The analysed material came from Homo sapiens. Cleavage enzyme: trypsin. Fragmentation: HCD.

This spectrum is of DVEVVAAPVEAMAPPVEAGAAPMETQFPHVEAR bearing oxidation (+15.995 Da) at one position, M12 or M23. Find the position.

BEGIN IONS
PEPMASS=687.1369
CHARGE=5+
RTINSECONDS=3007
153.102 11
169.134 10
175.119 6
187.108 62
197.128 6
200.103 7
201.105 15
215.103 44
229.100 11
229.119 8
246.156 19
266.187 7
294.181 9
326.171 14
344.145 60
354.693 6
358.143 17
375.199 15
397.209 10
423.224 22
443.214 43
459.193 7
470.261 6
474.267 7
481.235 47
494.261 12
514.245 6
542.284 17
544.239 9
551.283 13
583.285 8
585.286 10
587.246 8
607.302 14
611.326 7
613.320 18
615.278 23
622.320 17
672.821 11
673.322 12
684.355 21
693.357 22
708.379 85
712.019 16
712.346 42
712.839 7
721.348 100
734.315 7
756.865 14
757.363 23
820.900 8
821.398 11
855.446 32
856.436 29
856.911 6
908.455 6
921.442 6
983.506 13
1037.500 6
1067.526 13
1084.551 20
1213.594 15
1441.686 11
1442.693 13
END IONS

M12, not M23, is consistent with y12+++ at 481.235, y20+++ at 712.019 and y12++ at 721.348. M12 is the modified position, so the peptide reads DVEVVAAPVEAM[+15.9949]APPVEAGAAPMETQFPHVEAR.

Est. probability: 0.99
Fragment ions: y1+ 175.119, y2+ 246.156, y3+ 375.199, y4+ 474.267, y5+ 611.326, y6+ 708.379, y6++ 354.693, y7+ 855.446, y8+ 983.506, y9+ 1084.551, y10+ 1213.594, y10++ 607.302, y11++ 672.821, y12+ 1441.686, y12++ 721.348, y12+++ 481.235, y13++ 756.865, y15++ 820.900, y20++ 1067.526, y20+++ 712.019, b2+ 215.103, b3+ 344.145, b4+ 443.214, b5+ 542.284, b6+ 613.320, b7+ 684.355, y12-H2O++ 712.346, y12-NH3++ 712.839, a2+ 187.108, int. PV-CO 169.134, int. PV 197.128, int. AGA 200.103, int. PM-CO 201.105, int. PM 229.100, int. VE 229.119, int. PPV 294.181, int. PVE 326.171, int. PME 358.143, int. APVE 397.209, int. PPVE 423.224, int. PMET 459.193, int. PPVEA 494.261, int. PPVEAG 551.283, int. PMETQ 587.246, int. PVEAM[+15.9949]A 615.278, int. PMETQF 734.315, y11++ 13C 673.322, y13++ 13C 757.363, y15++ 13C 821.398, y12+ 13C 1442.693